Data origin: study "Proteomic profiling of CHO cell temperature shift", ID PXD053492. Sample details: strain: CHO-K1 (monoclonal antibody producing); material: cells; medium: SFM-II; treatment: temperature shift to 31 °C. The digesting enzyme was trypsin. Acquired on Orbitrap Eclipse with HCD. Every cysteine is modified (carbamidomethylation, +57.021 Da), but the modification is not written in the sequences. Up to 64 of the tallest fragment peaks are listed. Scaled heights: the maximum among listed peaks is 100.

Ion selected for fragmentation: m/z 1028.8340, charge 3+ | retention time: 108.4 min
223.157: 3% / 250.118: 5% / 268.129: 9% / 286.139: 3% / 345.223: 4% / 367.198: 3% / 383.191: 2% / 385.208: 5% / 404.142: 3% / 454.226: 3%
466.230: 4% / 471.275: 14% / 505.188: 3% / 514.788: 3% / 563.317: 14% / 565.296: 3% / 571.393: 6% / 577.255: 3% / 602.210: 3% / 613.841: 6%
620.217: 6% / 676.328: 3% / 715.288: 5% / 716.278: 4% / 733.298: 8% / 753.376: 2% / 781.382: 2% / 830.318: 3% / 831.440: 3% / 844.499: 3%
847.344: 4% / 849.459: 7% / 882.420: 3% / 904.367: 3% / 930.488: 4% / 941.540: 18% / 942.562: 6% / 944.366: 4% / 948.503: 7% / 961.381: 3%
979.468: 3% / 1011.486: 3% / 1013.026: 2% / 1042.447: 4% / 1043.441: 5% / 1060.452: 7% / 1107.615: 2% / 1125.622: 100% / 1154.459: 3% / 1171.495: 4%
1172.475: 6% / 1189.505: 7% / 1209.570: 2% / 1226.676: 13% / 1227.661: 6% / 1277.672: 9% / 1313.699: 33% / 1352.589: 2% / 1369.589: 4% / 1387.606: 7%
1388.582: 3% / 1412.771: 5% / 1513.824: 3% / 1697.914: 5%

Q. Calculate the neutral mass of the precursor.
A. Subtract 1.00728 from the m/z and multiply the result by 3: 3083.480 Da.

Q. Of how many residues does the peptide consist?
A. The peptide is 31 residues long.

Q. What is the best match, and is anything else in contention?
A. DTSNSDINGGVEPTPSTVSTPSPSADLLGLR
Probability: 99%
Alternative assignments: n/a

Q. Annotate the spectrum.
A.
- int(GVE-18), 268.129
- int(GVE), 286.139
- y3, 345.223
- int(GVEP), 383.191
- int(PSTV), 385.208
- int(SNSD), 404.142
- y9(2+), 471.275
- b5, 505.188
- y10(2+), 514.788
- y11(2+), 563.317
- y5, 571.393
- b6-18, 602.210
- y12(2+), 613.841
- b6, 620.217
- b7-18, 715.288
- b7-17, 716.278
- b7, 733.298
- b8-17, 830.318
- y8, 844.499
- b8, 847.344
- y17(2+), 849.459
- b9, 904.367
- y9, 941.540
- b10-17, 944.366
- y19(2+), 948.503
- b10, 961.381
- y20(2+), 1013.026
- b11-18, 1042.447
- b11-17, 1043.441
- b11, 1060.452
- y11-18, 1107.615
- y11, 1125.622
- b12-18, 1171.495
- b12-17, 1172.475
- b12, 1189.505
- y12, 1226.676
- y13, 1313.699
- b14-18, 1369.589
- b14, 1387.606
- y14, 1412.771
- y15, 1513.824
- y17, 1697.914